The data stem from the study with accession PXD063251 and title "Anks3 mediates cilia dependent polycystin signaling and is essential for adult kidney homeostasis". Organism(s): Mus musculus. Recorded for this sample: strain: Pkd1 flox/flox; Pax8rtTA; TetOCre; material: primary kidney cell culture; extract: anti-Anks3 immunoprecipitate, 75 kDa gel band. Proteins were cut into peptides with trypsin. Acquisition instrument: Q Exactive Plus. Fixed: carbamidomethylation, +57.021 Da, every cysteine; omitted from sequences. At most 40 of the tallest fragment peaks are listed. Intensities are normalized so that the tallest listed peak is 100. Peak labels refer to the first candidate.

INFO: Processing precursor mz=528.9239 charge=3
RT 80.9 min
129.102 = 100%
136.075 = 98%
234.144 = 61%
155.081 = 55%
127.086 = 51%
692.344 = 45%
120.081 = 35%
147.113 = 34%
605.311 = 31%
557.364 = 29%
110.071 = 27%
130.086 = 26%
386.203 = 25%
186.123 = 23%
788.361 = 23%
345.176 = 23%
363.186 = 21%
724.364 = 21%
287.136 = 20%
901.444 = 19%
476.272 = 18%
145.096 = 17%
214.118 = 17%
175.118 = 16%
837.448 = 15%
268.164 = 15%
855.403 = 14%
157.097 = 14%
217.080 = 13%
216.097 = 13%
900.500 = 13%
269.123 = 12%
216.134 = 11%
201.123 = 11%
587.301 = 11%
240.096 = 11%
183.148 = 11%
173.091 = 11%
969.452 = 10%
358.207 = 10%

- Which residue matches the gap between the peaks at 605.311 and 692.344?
  A residue mass of 87.032, that of serine (S), matches the observed gap of 87.033.

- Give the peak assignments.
  y1-H2O 129.102; y1-NH3 130.086; immonium Y 136.075; a2 145.096; y1 147.113; b2-H2O 155.081; b2 173.091; internal NV-CO 186.123; internal NV 214.118; internal TN 216.097; y2-H2O 216.134; internal SE 217.080; y2 234.144; b3-H2O 269.123; b3 287.136; y3-H2O 345.176; a4 358.207; y3 363.186; b4 386.203; y4 476.272; y5-H2O 587.301; y5 605.311; y6 692.344; y7 855.403; y8 969.452

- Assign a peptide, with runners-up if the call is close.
  1. ATNVVMNYSEIESK | 99%

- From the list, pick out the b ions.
  b2, b3 and b4.

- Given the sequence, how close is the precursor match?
  -0.2 ppm, based on a calculated m/z of 528.9240.